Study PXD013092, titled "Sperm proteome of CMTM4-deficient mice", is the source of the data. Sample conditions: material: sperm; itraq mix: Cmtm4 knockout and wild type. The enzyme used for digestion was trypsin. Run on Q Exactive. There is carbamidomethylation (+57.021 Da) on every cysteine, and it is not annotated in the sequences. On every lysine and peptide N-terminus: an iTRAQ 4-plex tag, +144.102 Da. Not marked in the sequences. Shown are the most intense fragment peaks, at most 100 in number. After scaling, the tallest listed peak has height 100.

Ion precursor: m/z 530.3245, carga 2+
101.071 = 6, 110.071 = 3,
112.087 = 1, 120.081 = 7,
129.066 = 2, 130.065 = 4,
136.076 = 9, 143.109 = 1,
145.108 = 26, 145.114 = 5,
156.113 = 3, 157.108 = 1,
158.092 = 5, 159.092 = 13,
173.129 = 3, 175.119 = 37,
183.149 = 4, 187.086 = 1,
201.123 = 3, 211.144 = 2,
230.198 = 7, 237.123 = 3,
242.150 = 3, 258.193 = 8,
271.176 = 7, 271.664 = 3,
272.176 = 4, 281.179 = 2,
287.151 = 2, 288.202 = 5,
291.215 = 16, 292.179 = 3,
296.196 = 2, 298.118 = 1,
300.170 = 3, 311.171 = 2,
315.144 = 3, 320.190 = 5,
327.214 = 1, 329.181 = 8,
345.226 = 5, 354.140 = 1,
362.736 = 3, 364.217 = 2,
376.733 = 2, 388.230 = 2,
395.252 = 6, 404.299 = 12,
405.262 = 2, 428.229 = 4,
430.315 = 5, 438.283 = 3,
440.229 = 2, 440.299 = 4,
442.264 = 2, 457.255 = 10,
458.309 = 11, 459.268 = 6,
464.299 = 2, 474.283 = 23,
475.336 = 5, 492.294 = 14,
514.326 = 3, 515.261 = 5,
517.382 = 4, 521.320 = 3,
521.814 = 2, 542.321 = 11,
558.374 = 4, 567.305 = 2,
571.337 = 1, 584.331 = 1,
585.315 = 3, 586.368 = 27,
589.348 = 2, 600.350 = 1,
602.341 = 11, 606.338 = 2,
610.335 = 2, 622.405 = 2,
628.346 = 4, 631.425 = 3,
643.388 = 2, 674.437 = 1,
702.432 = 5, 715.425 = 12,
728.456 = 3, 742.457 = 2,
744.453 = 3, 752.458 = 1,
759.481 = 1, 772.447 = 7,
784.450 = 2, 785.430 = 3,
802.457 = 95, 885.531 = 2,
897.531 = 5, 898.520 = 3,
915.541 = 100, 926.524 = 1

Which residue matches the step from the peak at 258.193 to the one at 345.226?
Gap of 87.033 observed, consistent with residue mass 87.032 for serine (S).

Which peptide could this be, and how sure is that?
ISLQWLR
Certainty: confident
Alternatives: none found

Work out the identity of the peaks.
175.119 is y1 | 288.202 is y2 | 474.283 is y3 | 602.341 is y4 | 715.425 is y5 | 802.457 is y6 | 258.193 is b1 | 345.226 is b2 | 458.309 is b3 | 586.368 is b4 | 772.447 is b5 | 885.531 is b6 | 157.108 is y1-18 | 158.092 is y1-17 | 271.176 is y2-17 | 457.255 is y3-17 | 584.331 is y4-18 | 585.315 is y4-17 | 784.450 is y6-18 | 785.430 is y6-17 | 327.214 is b2-18 | 440.299 is b3-18 | 230.198 is a1 | 430.315 is a3 | 558.374 is a4 | 744.453 is a5 | 521.320 is precursor-18^2 | 521.814 is precursor-17^2 | 173.129 is internal SL-28 | 201.123 is internal SL | 242.150 is internal LQ | 272.176 is internal WL-28 | 287.151 is internal QW-28 | 300.170 is internal WL | 311.171 is internal SLQ-18 | 315.144 is internal QW | 329.181 is internal SLQ | 428.229 is internal LQW | 515.261 is internal SLQW | 101.071 is imm Q | 112.087 is imm R-17 | 159.092 is imm W | 145.108 is intact tag

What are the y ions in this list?
y1, y2, y3, y4, y5 and y6.

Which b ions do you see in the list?
b1, b2, b3, b4, b5 and b6.

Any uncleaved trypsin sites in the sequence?
Count: 0.

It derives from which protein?
Dipeptidyl peptidase 4 (Dpp4, P28843), residues 305 to 311.